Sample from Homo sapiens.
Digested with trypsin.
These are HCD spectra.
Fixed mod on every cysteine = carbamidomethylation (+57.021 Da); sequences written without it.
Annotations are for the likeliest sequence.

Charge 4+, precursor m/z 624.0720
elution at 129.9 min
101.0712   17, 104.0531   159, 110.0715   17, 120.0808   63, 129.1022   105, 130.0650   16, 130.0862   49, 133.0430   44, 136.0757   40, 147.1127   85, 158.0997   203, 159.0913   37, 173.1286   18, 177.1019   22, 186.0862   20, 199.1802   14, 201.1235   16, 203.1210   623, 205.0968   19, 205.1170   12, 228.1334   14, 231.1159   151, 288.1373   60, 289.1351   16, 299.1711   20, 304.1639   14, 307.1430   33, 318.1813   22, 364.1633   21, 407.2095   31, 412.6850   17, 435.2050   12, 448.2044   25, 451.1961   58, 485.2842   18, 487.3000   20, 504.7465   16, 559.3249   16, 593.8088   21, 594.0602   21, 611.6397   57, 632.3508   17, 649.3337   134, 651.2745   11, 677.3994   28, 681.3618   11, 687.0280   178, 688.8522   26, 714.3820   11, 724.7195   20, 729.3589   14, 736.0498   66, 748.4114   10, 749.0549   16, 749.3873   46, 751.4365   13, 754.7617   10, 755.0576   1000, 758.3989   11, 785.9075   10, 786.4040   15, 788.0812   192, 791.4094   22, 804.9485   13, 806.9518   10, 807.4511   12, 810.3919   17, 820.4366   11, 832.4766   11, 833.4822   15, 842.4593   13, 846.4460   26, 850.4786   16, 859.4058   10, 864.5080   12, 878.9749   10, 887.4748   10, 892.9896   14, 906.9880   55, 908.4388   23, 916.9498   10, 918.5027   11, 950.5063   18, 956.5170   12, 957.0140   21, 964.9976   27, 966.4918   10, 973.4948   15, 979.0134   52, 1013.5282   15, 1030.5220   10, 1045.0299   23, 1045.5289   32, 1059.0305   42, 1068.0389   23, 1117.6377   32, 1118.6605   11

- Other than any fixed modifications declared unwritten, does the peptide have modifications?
  Nope.

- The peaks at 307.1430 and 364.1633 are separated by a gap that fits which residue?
  The peaks are 57.0203 apart, matching glycine (G) with residue mass 57.0215.

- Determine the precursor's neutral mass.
  Computed: 2492.259 Da. Method: (m/z − 1.00728) × 4.

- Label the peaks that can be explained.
  147.1127 (y1 +K); 307.1430 (y2 +C); 364.1633 (y3 +G); 451.1961 (y4 +S); 651.2745 (y6 +AE); 688.8522 (y12 2+); 810.3919 (y15 2+ +GGE); 916.9498 (y17 2+ +GR); 611.6397 (y17 3+); 973.4948 (y18 2+ +I); 649.3337 (y18 3+); 687.0280 (y19 3+ +I); 736.0498 (y20 3+ +F); 755.0576 (y21 3+ +G); 788.0812 (y22 3+ +V); 231.1159 (b2 +MV); 288.1373 (b3 +G); 435.2050 (b4 +F); 129.1022 (y1-H2O); 130.0862 (y1-NH3); 289.1351 (y2-H2O); 908.4388 (y17-NH3 2+); 714.3820 (b14-H2O 2+); 1013.5282 (b19-NH3 2+); 203.1210 (a2); 407.2095 (a4); 173.1286 (internal-IS-CO); 177.1019 (internal-GF-CO); 201.1235 (internal-IS); 205.0968 (internal-GF); 304.1639 (internal-VGF); 318.1813 (internal-GFI); 485.2842 (internal-QISR); 101.0712 (Q immonium); 104.0531 (M immonium); 120.0808 (F immonium); 133.0430 (C(cam) immonium)

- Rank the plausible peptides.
  MVGFIIGRGGEQISRIQAESGCK, very strong

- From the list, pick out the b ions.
  b2, b3 and b4.

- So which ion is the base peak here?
  m/z 755.0576 represents y21 3+, namely the last 21 residues (GFIIGRGGEQISRIQAESGCK), charge 3+.